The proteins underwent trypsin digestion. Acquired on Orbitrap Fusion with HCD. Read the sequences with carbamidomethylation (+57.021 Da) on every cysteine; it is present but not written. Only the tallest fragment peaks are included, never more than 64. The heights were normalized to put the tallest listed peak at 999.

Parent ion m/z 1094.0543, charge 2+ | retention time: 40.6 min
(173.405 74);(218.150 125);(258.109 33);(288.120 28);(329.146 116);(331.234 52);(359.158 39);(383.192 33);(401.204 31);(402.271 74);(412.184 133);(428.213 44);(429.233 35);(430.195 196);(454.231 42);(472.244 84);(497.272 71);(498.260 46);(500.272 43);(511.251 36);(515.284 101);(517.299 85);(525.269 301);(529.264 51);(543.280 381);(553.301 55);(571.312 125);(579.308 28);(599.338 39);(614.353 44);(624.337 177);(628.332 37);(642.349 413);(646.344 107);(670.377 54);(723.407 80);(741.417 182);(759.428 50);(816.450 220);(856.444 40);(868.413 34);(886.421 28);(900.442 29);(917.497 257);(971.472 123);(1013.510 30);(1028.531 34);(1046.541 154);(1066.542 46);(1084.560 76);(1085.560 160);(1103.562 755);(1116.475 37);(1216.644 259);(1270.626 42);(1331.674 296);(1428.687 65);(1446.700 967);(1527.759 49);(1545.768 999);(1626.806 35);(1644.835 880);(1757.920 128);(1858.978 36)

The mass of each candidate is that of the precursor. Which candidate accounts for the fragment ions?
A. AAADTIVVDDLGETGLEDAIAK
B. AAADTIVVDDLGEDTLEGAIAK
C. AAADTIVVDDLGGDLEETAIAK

Answer: A
Totals of matched b and y ions: 27 for A, 22 for B and 20 for C.

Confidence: secure, 99%
Identified fragments:
1545.768  y15
1446.700  y14
1644.835  y16
1103.562  y11
642.349  b7
543.280  b6
525.269  b6-H2O
1331.674  y13
1216.644  y12
917.497  y9
816.450  y8
430.195  b5
741.417  b8
624.337  b7-H2O
1046.541  y10
412.184  b5-H2O
1757.920  y17
218.150  y2
971.472  b10
329.146  b4
646.344  y6
515.284  a6
517.299  y5
723.407  b8-H2O
1084.560  b11
402.271  y4
1428.687  b15
331.234  y3
759.428  y7
1527.759  y15-H2O
1066.542  b11-H2O
614.353  a7
500.272  y5-NH3
1270.626  b13
856.444  b9
359.158  internal AADT
628.332  y6-H2O
1858.978  y18
429.233  internal DTIV
1028.531  y10-H2O
258.109  internal AAD
401.204  internal ADTI
288.120  internal ADT